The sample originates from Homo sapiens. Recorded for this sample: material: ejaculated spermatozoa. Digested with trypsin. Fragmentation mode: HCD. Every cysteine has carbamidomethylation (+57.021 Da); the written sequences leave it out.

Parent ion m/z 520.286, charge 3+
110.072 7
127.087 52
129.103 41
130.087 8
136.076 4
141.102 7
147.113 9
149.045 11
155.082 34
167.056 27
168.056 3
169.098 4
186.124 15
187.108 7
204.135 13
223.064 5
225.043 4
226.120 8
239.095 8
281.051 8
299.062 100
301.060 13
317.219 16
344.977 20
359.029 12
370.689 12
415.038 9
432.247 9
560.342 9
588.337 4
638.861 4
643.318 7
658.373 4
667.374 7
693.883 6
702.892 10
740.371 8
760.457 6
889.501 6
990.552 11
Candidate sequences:
#1 GPAGTGKTETVKDLGK	99%
Modified residues: none | Molecular formula: C66H115N19O24 | Calculated monoisotopic mass: 1557.8362 Da | From protein: Dynein axonemal heavy chain 2 (DNAH2, Q9P225) | Location: 1803-1818 | Neutral mass: 1557.836 Da
Peak assignments:
110.072 7 n/a
127.087 52 a2
129.103 41 y1-18
130.087 8 y1-17
136.076 4 n/a
141.102 7 internal-PA-28
147.113 9 y1
149.045 11 n/a
155.082 34 b2
167.056 27 n/a
168.056 3 n/a
169.098 4 internal-PA
186.124 15 y2-18
187.108 7 y2-17
204.135 13 y2
223.064 5 n/a
225.043 4 n/a
226.120 8 b3
239.095 8 n/a
281.051 8 n/a
299.062 100 n/a
301.060 13 n/a
317.219 16 y3
344.977 20 n/a
359.029 12 n/a
370.689 12 n/a
415.038 9 n/a
432.247 9 y4
560.342 9 y5
588.337 4 y11^2
638.861 4 y12^2
643.318 7 n/a
658.373 4 y13-18^2
667.374 7 y13^2
693.883 6 y14-18^2
702.892 10 y14^2
740.371 8 n/a
760.457 6 y7
889.501 6 y8
990.552 11 y9